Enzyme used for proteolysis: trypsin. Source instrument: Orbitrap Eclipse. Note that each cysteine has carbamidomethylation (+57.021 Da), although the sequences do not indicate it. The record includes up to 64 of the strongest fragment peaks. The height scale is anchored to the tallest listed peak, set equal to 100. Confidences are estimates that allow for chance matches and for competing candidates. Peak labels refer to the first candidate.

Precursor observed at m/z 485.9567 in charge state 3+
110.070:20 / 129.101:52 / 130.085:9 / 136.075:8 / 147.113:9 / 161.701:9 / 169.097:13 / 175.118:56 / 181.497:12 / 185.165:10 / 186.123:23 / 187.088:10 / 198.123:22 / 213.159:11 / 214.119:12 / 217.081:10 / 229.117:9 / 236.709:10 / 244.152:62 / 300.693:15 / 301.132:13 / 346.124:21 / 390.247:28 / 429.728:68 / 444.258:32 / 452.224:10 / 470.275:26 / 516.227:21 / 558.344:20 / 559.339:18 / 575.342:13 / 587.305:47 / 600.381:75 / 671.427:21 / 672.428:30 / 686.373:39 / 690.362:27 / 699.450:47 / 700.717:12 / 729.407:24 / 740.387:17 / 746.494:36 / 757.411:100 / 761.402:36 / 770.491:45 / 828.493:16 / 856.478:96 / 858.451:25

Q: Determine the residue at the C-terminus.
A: The residue is arginine (R).

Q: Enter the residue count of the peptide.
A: 13 residues in total.

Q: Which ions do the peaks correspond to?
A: 175.118 is y1, 390.247 is y3, 244.152 is y4^2+, 600.381 is y5, 300.693 is y5^2+, 699.450 is y6, 770.491 is y7, 587.305 is b5, 686.373 is b6, 757.411 is b7, 856.478 is b8, 470.275 is y4-NH3, 740.387 is b7-NH3, 185.165 is internal VI-CO, 213.159 is internal VI, 217.081 is internal SE, 229.117 is internal EV, 346.124 is internal SEE

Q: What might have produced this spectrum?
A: KISEEVAVIPSKR
Reliability: very strong, 99%

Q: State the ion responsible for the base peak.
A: The m/z 757.411 peak is b7, meaning the first 7 residues (KISEEVA), charge 1+.

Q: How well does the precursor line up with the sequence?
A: Taking 485.9558 as the calculated m/z, the error equals +1.8 ppm.

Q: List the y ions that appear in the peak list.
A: y1, y3, y4, y5, y6 and y7.